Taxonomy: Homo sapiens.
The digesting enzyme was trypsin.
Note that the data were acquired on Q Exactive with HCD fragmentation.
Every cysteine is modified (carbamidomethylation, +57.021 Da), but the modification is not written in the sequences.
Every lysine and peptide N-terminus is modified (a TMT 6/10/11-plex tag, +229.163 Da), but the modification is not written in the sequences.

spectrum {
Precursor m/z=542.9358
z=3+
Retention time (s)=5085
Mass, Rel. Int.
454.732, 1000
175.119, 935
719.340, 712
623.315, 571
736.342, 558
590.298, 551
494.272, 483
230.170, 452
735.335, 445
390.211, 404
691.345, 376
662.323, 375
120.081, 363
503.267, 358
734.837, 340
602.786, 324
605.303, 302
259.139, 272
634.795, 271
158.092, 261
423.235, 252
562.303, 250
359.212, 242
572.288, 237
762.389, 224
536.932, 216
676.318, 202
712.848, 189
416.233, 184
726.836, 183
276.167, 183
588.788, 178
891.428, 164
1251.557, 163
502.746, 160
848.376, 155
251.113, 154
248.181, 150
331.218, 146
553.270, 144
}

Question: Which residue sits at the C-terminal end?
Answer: Arginine (R)

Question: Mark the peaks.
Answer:
175.119: y1
276.167: y2
423.235: y3
494.272: y4
623.315: y5
390.211: y6(2+)
454.732: y7(2+)
634.795: y11(2+)
359.212: b1
416.233: b2
503.267: b3
590.298: b4
719.340: b5
848.376: b6
502.746: b7(2+)
602.786: b9(2+)
676.318: b10(2+)
158.092: y1-17
259.139: y2-17
605.303: y5-18
762.389: y6-17
891.428: y7-17
1251.557: y11-17
572.288: b4-18
331.218: a1
562.303: a4
691.345: a5
536.932: prec-18(3+)
120.081: Imm-F
230.170: whole tag

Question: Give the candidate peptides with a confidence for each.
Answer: EGSSEEREAFTR
Match confidence: 0.99